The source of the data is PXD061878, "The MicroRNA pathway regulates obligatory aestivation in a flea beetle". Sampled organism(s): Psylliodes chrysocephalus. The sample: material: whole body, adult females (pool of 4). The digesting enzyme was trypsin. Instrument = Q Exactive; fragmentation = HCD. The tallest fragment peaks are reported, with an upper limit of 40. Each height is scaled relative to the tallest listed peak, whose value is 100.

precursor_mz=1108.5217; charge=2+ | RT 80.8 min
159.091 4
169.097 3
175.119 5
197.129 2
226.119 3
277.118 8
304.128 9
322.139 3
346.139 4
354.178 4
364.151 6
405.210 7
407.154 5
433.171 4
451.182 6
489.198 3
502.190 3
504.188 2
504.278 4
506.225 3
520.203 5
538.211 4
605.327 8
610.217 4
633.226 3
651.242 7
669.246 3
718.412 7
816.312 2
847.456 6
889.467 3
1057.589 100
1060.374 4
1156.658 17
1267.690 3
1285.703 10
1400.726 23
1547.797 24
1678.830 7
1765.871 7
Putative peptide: SSFESMFDEVPIELTVTER
Posterior probability: 0.99
Molecular formula: C97H150N22O35S
Mass error: -3.0 ppm
Intensity explained: 87%
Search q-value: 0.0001
Protein's organism: Psylliodes chrysocephalus
Precursor neutral mass: 2215.029 Da
Order not shown by the fragments: S1-F3, P11-I12, T17-E18
Annotation: y1 (175.12) | int(VP) (197.13) | int(FE) (277.12) | b3-H2O (304.13) | b3 (322.14) | int(SFE-H2O) (346.14) | int(SFE) (364.15) | y3 (405.21) | b4-H2O (433.17) | b4 (451.18) | y4 (504.28) | b5-H2O (520.20) | b5 (538.21) | y5 (605.33) | b6-H2O (651.24) | b6 (669.25) | y6 (718.41) | y7 (847.46) | y9 (1057.59) | y10 (1156.66) | y11-H2O (1267.69) | y11 (1285.70) | y12 (1400.73) | y13 (1547.80) | y14 (1678.83) | y15 (1765.87)